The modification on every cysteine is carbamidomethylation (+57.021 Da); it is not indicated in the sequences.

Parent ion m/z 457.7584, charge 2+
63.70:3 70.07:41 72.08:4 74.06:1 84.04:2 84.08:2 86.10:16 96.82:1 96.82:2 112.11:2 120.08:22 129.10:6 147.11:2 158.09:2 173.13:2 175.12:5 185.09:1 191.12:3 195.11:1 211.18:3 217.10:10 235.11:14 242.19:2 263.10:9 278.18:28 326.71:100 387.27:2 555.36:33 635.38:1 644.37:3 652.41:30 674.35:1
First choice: FDPPAVLR
Conf.: very likely
Could also be: none
Mass error: +0.1 ppm
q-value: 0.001
Measured neutral mass: 913.502 Da
Residues whose order the peaks leave open: F1-D2, P4-A5, V6-L7
Peak labels: y6++ (326.71), Imm-P (70.07), y5 (555.36), y6 (652.41), y5++ (278.18), Imm-F (120.08), Imm-L/I (86.10), a2 (235.11), b2 (263.10), y1 (175.12), Imm-V (72.08), y3 (387.27), y1-NH3 (158.09), y6-NH3 (635.38), internal PP (195.11)

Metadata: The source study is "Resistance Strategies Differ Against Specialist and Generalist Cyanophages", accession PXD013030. Sample details: organism: Synechococcus; treatment: uninfected. Enzyme: trypsin. Acquisition: HCD on Q Exactive.